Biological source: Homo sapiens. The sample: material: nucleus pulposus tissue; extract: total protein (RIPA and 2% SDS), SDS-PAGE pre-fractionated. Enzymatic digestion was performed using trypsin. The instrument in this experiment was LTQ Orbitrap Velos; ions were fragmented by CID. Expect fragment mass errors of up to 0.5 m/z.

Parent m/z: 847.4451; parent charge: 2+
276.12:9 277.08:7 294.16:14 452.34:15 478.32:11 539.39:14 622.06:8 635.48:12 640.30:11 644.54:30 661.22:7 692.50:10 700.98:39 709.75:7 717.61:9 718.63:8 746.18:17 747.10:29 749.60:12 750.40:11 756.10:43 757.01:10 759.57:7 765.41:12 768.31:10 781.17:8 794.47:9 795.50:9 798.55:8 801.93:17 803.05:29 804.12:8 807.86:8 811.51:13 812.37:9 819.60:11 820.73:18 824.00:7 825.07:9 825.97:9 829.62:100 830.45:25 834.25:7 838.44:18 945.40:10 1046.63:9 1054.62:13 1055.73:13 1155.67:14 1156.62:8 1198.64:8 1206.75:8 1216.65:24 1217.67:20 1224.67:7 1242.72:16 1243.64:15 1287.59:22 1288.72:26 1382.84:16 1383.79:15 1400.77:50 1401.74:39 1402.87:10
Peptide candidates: {"IQPLSTGTM[Oxidation]TGLAIQF": "99%"}
Chemical formula: C75H124N18O24S; Theoretical neutral mass: 1692.8757 Da; Intensity explained: 37%; Backbone bonds with an ion: 9 of 15; Termini: one end was not made by the enzyme
Peaks accounted for:
1400.77: b14
1401.74: b14 M+1
1216.65: b12
1287.59: b13
1217.67: b12 M+1
838.44: precursor-H2O(2+)
1242.72: y12
1382.84: b14-H2O
452.34: b4
1243.64: y12 M+1
1155.67: y11
294.16: y2
539.39: b5
1054.62: y10
749.60: y7
640.30: b6
478.32: y4
945.40: b9
1046.63: b10
276.12: y2-H2O
1156.62: y11 M+1
798.55: b8
1198.64: b12-H2O
1224.67: y12-H2O